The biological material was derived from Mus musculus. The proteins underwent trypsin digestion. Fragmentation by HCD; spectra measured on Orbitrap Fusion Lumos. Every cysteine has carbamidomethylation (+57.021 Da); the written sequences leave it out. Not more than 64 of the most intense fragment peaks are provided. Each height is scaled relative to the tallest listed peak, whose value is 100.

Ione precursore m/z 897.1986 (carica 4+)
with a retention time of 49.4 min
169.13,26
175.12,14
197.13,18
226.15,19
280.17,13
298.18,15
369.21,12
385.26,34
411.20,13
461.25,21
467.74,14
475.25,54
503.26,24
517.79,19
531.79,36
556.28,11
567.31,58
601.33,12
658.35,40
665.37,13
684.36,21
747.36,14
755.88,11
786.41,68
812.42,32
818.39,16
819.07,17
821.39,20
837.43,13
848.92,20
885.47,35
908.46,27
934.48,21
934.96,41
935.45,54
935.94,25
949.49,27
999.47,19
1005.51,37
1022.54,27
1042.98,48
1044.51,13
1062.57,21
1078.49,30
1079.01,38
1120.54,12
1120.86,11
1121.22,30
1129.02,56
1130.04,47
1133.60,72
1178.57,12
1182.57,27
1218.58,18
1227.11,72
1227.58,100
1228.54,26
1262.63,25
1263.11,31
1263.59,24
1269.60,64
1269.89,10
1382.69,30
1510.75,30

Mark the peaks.
y1 +R: 175.12
y3 +PI: 385.26
y5 +SE: 601.33
y6 +G: 658.35
y7 +Q: 786.41
y8 +V: 885.47
y9 +H: 1022.54
y10 +C: 1182.57
y11 +S: 1269.60
y12 +L: 1382.69
y13 +Q: 1510.75
y13++: 755.88
y15++ +SV: 848.92
y17++ +GD: 934.96
y18++ +E: 999.47
y19++ +S: 1042.98
y20++ +A: 1078.49
y21++ +T: 1129.02
y22++ +V: 1178.57
y23++ +P: 1227.11
y23+++: 818.39
y24++ +A: 1262.63
y31+++: 1120.86
b2 +KP: 226.15
b6: 684.36
b7 +Q: 812.42
b8 +H: 949.49
b8++: 475.25
b9 +L: 1062.57
b9++: 531.79
b10 +A: 1133.60
b10++: 567.31
b12++ +PV: 665.37
y9-NH3: 1005.51
y9-NH3++: 503.26
y13-NH3++: 747.36
y23-NH3++: 1218.58
internal-PV-CO: 169.13
internal-PV: 197.13
internal-PVT-H2O: 280.17
internal-PVT: 298.18
internal-APVT: 369.21
internal-PPVFD: 556.28
y17++ isotope: 935.45

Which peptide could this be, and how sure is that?
KPPVFDQHLAPVTASEGDSVQLSCHVQGSEPIR
Conf.: confident

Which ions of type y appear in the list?
y1, y3, y5, y6, y7, y8, y9, y10, y11, y12, y13, y15, y17, y18, y19, y20, y21, y22, y23, y24 and y31.

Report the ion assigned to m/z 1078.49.
For m/z 1078.49, the assignment is y20++: the last 20 residues (ASEGDSVQLSCHVQGSEPIR), charge 2+.